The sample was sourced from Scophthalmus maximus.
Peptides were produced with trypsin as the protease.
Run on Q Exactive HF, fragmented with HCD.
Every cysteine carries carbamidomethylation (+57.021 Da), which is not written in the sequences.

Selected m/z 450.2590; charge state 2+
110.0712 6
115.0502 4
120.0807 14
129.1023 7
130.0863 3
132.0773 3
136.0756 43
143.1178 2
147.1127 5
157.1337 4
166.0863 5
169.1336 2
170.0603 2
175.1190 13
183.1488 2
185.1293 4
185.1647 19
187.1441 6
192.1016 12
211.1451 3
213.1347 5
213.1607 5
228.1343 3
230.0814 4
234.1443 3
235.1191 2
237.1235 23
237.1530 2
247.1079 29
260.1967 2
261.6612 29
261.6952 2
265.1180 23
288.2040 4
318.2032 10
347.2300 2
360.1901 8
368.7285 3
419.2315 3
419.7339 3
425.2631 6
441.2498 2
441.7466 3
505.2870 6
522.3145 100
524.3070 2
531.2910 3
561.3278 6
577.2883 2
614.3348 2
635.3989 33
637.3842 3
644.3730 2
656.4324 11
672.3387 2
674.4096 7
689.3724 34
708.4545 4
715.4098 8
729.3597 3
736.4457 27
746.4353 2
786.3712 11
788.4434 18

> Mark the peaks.
ion	m/z
y1 +R	175.1190
y2 +L	288.2040
y3 +H	425.2631
y4 +P	522.3145
y4(2+)	261.6612
y5 +L	635.3989
y5(2+)	318.2032
y6 +T	736.4457
y6(2+)	368.7285
b2 +YT	265.1180
y4-NH3	505.2870
b2-H2O	247.1079
b3-H2O	360.1901
a2	237.1235
parent-H2O(2+)	441.2498
parent-NH3(2+)	441.7466
internal LP-CO	183.1488
internal LP	211.1451
internal PH	235.1191
imm H	110.0712
imm Y	136.0756

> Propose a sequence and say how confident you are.
YTLPHLR [99%]

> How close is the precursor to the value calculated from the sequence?
We calculate m/z 450.2585, so the error is +1.1 ppm.

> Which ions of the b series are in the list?
b2.